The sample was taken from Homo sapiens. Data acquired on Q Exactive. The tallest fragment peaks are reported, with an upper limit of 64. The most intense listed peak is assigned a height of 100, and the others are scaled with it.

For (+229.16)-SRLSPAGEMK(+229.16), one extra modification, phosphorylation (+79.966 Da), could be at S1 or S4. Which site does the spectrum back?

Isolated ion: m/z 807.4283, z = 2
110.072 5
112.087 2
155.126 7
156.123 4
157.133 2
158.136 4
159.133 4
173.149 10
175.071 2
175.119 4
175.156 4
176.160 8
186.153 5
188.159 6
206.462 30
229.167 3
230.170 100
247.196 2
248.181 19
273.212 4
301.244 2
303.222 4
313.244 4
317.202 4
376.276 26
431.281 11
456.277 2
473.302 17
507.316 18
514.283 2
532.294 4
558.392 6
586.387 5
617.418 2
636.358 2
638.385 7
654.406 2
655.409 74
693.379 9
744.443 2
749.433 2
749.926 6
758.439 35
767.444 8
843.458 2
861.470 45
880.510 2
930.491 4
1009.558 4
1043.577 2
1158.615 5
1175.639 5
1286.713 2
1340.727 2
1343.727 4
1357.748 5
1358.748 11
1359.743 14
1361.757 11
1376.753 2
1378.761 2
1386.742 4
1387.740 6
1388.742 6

The site of modification is S4; the peptide is (+229.16)-SRLS(+79.97)PAGEMK(+229.16). b1+ at 317.202, b2+ at 473.302 and b3+ at 586.387 can be matched with the modification on S4, but not with it on S1.

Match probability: 99%
What each peak is: imm. R-NH3 (112.087); tag ion (230.170); b1+ (317.202); y1+ (376.276); b2-NH3+ (456.277); b2+ (473.302); y2+ (507.316); a3+ (558.392); b3+ (586.387); y3+ (636.358); b4-H3PO4+ (655.409); y4+ (693.379); p-H3PO4++ (758.439); y6-H2O+ (843.458); y6+ (861.470); y7-H3PO4+ (930.491); b8-H3PO4+ (1009.558); y8-H3PO4+ (1043.577)